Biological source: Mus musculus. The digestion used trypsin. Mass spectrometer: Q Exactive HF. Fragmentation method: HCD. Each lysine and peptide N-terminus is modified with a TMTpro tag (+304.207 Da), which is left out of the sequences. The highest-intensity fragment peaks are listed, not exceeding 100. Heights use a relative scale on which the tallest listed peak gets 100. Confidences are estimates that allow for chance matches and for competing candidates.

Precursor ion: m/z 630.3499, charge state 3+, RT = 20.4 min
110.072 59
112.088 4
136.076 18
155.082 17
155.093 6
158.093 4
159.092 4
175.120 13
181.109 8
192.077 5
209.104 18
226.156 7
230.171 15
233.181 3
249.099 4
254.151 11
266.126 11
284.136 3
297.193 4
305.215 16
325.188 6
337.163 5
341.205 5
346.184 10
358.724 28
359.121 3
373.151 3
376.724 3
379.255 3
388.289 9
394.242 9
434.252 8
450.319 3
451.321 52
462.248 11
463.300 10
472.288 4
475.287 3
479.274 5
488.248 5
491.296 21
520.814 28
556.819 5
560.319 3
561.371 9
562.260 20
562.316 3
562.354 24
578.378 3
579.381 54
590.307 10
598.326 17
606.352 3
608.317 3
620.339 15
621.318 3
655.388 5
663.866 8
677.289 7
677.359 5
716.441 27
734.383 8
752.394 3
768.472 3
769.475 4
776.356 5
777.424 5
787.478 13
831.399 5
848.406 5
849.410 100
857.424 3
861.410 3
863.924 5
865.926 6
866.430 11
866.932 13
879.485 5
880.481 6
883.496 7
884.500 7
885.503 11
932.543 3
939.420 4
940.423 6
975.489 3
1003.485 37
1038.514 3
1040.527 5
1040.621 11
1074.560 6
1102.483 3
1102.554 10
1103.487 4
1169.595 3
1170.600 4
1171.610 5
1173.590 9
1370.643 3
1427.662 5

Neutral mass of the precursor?
First m/z − 1.00728, then × 3: 1888.028 Da.

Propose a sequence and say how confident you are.
WEGGDPGVAHQK
Estimated confidence: 99%
Also possible: none in contention

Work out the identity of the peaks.
110.07 imm. H; 155.08 internal-PG; 159.09 imm. W; 181.11 internal-AH-28; 209.10 internal-AH; 254.15 internal-PGV; 266.13 internal-HQ; 305.22 intact tag; 325.19 internal-PGVA; 337.16 internal-AHQ; 358.72 y3^2+; 359.12 internal-EGGD; 394.24 y4^2+; 451.32 y1; 462.25 internal-PGVAH; 463.30 a1; 472.29 y6^2+; 491.30 b1; 520.81 y7^2+; 561.37 y2-18; 562.35 y2-17; 579.38 y2; 590.31 internal-PGVAHQ; 598.33 y9-17^2+; 620.34 b2; 677.36 b3; 716.44 y3; 734.38 b4; 787.48 y4; 831.40 b5-18; 849.41 b5; 975.49 a7; 1003.49 b7; 1040.62 y7; 1074.56 a8; 1102.55 b8; 1173.59 b9
Another precursor seems to contribute: RGPGLYYVDSEGNR (3+, m/z 629.66): 175.12 y1; 346.18 y3; 562.26 y5; 677.29 y6; 776.36 y7; 939.42 y8; 1102.48 y9